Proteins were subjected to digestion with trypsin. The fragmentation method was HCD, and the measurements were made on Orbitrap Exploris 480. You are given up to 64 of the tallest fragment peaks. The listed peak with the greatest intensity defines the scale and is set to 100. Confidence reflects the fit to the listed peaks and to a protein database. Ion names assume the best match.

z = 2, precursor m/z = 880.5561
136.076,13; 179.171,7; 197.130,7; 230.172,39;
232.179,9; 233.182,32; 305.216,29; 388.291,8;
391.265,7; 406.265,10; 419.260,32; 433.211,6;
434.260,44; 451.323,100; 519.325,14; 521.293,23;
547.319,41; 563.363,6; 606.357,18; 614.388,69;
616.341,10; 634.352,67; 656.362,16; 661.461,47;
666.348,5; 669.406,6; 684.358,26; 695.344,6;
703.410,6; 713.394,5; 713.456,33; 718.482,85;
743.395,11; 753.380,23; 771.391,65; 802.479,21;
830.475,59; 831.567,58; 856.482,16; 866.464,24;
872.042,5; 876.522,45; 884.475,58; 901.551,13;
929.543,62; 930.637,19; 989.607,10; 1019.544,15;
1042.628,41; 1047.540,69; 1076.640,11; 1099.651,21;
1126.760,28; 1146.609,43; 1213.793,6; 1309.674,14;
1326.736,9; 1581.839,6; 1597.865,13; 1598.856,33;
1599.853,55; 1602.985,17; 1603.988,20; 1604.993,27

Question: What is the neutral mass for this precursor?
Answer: The m/z less the proton mass (1.00728), all multiplied by 2, is 1759.098 Da.

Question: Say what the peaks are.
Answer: internal PV = 197.130, intact tag = 305.216, a1 = 391.265, b1 = 419.260, y1 = 451.323, a2 = 519.325, b2 = 547.319, internal PVVLGP = 563.363, a3 = 606.357, b3-18 = 616.341, b3 = 634.352, y3 = 661.461, b4-18 = 713.394, y4 = 718.482, a5 = 802.479, b5 = 830.475, y5 = 831.567, prec-17(2+) = 872.042, a6 = 901.551, b6 = 929.543, y6 = 930.637, b7 = 1042.628, b8 = 1099.651, y8 = 1126.760, y9 = 1213.793

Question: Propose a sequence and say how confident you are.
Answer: [TMTpro]-NQSPVVLGPIK[TMTpro] (99%)